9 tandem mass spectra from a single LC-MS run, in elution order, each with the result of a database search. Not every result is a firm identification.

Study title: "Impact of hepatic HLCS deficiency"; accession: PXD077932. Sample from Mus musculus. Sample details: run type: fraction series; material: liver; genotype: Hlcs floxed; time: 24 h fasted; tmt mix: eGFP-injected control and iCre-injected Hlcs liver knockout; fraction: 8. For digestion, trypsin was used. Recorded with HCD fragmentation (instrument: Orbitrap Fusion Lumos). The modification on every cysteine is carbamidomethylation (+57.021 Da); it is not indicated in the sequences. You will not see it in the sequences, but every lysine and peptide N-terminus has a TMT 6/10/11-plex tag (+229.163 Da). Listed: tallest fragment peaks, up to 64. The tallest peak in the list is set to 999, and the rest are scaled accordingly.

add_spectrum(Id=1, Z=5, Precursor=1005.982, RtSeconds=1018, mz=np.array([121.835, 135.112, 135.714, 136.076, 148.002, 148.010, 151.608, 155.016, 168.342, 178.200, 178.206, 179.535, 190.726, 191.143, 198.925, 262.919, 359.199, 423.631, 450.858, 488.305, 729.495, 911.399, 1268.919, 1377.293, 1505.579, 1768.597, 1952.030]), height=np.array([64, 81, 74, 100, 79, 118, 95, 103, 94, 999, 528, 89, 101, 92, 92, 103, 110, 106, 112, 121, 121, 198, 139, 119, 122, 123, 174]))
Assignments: no ion series assigned
Rank 1: unknown

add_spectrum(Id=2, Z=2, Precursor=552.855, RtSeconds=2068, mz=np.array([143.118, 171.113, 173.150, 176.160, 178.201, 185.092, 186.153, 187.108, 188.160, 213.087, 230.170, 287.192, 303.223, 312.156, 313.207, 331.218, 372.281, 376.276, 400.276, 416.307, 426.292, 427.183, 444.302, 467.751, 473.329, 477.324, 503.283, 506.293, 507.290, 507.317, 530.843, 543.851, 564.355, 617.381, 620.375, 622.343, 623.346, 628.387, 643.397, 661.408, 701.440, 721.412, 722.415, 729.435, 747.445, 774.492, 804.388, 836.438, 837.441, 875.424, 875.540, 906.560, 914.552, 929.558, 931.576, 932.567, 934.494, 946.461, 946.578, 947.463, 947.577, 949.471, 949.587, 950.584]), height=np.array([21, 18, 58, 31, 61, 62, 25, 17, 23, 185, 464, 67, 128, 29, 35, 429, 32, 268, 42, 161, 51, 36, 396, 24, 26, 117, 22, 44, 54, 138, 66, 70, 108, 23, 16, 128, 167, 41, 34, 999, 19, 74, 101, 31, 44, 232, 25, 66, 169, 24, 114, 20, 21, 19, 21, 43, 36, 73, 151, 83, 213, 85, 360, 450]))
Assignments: no ion series assigned
Rank 1: unassigned

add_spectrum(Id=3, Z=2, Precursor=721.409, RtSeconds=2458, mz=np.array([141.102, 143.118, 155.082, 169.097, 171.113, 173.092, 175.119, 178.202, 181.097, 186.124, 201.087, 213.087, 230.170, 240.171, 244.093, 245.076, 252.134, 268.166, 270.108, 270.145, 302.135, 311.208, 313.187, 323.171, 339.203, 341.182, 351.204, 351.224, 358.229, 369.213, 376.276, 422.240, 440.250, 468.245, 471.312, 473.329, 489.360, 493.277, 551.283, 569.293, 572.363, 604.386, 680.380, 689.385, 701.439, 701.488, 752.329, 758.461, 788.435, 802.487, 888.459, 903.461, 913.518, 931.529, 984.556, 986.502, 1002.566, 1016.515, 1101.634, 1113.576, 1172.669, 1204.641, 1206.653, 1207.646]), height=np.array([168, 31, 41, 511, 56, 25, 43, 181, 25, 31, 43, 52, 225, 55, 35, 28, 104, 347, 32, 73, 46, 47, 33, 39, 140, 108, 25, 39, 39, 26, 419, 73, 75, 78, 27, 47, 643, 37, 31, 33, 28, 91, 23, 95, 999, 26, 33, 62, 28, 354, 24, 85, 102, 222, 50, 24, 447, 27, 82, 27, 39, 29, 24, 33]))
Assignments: no ion series assigned
Rank 1: no peptide assigned

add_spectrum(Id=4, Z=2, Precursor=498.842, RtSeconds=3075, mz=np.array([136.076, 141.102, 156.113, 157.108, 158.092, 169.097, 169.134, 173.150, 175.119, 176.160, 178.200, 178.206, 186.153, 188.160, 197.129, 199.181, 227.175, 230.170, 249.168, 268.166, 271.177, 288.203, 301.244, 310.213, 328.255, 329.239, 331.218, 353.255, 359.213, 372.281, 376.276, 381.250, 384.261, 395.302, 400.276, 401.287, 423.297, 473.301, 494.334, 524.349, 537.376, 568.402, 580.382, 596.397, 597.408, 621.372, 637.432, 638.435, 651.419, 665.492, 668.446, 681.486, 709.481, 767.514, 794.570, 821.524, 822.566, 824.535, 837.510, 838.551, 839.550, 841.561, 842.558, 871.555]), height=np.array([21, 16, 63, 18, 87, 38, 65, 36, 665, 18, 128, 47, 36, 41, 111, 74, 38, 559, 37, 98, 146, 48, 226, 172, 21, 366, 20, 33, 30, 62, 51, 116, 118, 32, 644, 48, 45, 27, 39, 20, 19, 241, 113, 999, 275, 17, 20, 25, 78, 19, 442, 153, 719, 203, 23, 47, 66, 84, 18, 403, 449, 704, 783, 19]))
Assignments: 175.119 [y1] | 288.203 [y2] | 401.287 [y3] | 597.408 [y5] | 668.446 [y6] | 329.239 [b1] | 400.276 [b2] | 596.397 [b4] | 709.481 [b5] | 822.566 [b6] | 157.108 [y1-H2O] | 158.092 [y1-NH3] | 271.177 [y2-NH3] | 384.261 [y3-NH3] | 580.382 [y5-NH3] | 651.419 [y6-NH3] | 301.244 [a1] | 372.281 [a2] | 568.402 [a4] | 681.486 [a5] | 794.570 [a6] | 141.102 [internal-AP-CO] | 169.097 [internal-AP] | 169.134 [internal-PV-CO] | 197.129 [internal-PV] | 199.181 [internal-LI-CO] | 227.175 [internal-LI] | 268.166 [internal-APV] | 310.213 [internal-PVL] | 381.250 [internal-APVL] | 423.297 [internal-PVLI] | 230.170 [cleaved tag]
Rank 1: VAPVLIR
Confidence: possible

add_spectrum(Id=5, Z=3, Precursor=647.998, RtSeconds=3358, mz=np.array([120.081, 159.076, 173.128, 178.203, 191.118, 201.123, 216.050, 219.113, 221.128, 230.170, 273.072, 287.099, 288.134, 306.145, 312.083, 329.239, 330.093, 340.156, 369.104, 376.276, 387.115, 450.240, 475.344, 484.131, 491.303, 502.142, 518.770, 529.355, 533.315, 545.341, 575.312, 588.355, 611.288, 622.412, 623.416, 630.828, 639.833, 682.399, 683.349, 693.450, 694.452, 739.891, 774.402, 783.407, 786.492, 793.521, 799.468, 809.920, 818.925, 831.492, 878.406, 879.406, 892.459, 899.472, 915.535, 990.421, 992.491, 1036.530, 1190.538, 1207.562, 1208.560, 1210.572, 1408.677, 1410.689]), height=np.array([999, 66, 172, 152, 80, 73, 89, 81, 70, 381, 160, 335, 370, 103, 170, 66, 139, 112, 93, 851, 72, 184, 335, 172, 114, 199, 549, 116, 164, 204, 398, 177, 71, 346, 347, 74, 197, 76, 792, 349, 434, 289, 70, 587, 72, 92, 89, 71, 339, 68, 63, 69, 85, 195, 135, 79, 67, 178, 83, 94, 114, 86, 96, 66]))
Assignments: no ion series assigned
Rank 1: unassigned

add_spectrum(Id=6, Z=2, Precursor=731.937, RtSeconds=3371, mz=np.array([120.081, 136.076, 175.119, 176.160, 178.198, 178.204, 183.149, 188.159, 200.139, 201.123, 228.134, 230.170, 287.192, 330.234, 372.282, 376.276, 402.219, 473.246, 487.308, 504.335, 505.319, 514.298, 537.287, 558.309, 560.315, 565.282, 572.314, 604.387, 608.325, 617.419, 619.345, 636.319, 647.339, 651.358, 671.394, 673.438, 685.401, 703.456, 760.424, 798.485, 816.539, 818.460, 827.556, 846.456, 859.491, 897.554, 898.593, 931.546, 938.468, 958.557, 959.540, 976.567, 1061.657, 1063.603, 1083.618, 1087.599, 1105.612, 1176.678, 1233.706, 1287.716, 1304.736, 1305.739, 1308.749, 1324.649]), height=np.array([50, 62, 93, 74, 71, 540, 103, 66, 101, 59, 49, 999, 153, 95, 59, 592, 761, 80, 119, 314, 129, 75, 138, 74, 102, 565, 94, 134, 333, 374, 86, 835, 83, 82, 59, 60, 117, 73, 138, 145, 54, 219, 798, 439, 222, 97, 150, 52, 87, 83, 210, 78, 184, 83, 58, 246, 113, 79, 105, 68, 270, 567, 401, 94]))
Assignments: 376.276 [y1] | 505.319 [y2] | 604.387 [y3] | 703.456 [y4] | 816.539 [y5] | 976.567 [y6] | 1063.603 [y7] | 1176.678 [y8] | 287.192 [b1] | 487.308 [b3] | 647.339 [b4] | 760.424 [b5] | 859.491 [b6] | 958.557 [b7] | 1087.599 [b8] | 959.540 [y6-NH3] | 372.282 [a2] | 619.345 [a4] | 230.170 [cleaved tag]
Rank 1: GISCIVVEK
Confidence: confident
Modified residues: only the fixed ones | Explained intensity: 28% | Bond coverage: 8 of 8 | Source protein: Isobutyryl-CoA dehydrogenase, mitochondrial (Acad8, Q9D7B6) | Taxon: Mus musculus | Residues whose order the peaks leave open: none
Apparently also in the isolation window: GDYAPILQK (2+), giving 402.219 [b2] | 504.335 [y2] | 565.282 [b3] | 617.419 [y3] | 636.319 [b4] | 827.556 [y5] | 846.456 [b6] | 898.593 [y6] | 1061.657 [y7]

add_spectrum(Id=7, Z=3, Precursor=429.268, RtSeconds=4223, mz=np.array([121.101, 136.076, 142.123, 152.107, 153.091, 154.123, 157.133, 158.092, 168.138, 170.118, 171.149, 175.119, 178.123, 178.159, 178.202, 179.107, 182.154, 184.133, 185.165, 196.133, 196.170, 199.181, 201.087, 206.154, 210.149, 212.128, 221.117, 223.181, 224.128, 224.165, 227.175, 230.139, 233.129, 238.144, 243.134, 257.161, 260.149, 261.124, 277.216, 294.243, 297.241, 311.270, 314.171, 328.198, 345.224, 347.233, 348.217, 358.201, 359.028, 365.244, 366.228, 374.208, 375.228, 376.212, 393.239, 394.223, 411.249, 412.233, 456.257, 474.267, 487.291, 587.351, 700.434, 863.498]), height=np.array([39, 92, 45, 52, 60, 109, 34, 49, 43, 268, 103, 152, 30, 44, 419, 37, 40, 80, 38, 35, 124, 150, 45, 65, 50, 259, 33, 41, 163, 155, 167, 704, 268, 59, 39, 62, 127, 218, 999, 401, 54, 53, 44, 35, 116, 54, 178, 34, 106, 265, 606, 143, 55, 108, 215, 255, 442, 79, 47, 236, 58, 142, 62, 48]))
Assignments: no ion series assigned
Rank 1: unidentified

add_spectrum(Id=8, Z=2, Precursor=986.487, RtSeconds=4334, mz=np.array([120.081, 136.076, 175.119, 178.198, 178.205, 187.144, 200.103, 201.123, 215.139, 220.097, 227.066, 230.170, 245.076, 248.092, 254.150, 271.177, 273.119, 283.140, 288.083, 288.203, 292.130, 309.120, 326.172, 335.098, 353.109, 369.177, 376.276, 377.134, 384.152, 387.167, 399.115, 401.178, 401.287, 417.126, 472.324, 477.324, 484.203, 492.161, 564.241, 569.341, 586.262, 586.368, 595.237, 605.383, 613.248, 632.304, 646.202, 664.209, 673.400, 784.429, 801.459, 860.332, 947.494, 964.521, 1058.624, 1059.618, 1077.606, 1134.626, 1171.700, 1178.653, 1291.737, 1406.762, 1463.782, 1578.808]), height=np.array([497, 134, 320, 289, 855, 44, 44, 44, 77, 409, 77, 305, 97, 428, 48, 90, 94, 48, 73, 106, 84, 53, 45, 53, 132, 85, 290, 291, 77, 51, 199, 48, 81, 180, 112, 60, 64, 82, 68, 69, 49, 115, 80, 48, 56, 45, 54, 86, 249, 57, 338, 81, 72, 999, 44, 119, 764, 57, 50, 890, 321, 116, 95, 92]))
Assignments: no ion series assigned
Rank 1: no peptide assigned

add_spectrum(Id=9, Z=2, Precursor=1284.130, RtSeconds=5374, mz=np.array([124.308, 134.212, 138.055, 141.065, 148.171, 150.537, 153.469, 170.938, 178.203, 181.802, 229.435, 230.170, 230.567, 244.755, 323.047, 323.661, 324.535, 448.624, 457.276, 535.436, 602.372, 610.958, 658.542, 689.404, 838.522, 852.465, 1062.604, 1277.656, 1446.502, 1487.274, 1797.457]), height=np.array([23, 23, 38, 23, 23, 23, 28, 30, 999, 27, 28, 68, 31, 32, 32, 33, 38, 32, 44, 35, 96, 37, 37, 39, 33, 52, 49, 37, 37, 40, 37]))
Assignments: no ion series assigned
Rank 1: not identified